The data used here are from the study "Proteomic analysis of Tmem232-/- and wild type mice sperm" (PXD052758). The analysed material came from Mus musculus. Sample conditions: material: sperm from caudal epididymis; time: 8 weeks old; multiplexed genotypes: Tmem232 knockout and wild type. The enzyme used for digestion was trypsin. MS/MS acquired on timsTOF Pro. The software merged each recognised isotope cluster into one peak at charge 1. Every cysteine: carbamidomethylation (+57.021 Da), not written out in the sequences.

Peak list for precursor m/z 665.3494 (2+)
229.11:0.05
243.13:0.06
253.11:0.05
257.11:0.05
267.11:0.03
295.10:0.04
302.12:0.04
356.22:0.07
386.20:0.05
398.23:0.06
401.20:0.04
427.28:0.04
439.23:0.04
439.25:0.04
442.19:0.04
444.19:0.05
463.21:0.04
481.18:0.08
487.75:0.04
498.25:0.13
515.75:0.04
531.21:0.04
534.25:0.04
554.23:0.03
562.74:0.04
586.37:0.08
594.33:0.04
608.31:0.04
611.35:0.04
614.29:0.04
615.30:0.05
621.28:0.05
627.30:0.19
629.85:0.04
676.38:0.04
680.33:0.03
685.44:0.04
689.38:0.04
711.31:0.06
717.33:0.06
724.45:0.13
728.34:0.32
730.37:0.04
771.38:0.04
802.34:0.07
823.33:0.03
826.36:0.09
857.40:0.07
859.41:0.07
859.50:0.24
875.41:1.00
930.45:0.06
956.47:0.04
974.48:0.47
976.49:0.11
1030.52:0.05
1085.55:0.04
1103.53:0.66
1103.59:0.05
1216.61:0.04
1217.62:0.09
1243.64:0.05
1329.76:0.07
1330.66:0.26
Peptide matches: {"LLEVFTEHWR": "99%"}
Molecular formula: C63H92N16O16; Calculated mass: 1328.6877 Da; Intensity explained: 52%; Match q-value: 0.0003; From protein: Golgi-specific brefeldin A-resistance guanine nucleotide exchange factor 1 (Gbf1, Q6DFZ1); Residues: 801-810; Neutral mass: 1328.684 Da; Order taken from the database: H8-R10
Ions assigned:
- y6, 875.41
- y8, 1103.53
- y7, 974.48
- y5, 728.34
- y4, 627.30
- y3, 498.25
- y6-H2O, 857.40
- b3, 356.22
- y5-NH3, 711.31
- internal LE, 243.13
- y9, 1216.61
- y7-H2O, 956.47
- y7^2, 487.75
- internal EH, 267.11